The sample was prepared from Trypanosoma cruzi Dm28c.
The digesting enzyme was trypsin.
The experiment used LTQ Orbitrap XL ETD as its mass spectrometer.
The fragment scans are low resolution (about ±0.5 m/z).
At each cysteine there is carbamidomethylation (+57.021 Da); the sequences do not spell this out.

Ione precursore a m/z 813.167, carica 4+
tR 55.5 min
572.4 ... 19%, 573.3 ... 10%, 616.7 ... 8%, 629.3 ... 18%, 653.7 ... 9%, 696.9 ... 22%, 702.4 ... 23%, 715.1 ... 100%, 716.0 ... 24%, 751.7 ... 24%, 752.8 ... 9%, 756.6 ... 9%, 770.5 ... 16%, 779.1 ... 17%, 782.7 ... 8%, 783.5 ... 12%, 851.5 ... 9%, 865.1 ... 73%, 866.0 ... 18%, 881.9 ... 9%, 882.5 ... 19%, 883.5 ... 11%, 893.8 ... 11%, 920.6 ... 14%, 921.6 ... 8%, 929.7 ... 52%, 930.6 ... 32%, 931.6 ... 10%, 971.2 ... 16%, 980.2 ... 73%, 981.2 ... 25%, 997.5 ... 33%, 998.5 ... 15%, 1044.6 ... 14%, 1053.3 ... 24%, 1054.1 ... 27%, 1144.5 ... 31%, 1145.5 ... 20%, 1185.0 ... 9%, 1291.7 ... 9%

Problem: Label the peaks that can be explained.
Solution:
- y8, 851.5
- y13 2+, 715.1
- y14 2+, 779.1
- y16 2+, 865.1
- y17 2+, 929.7
- y18 2+, 980.2
- y21 2+, 1185.0
- b5, 572.4
- b6, 629.3
- b8, 783.5
- b9, 882.5
- b10, 997.5
- b11, 1144.5
- b12, 1291.7
- y17-H2O 2+, 920.6
- b9 13C, 883.5
- b10 13C, 998.5
- b11 13C, 1145.5

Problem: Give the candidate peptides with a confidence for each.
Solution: [Gln->pyro-Glu]-QPHILGPGVDFFTEDGQPVRPQPGAHTLQK - 99%

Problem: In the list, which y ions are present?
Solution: y8, y13, y14, y16, y17, y18 and y21.

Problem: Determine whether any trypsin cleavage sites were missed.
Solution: Zero missed sites.

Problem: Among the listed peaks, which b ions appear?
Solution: b5, b6, b8, b9, b10, b11 and b12.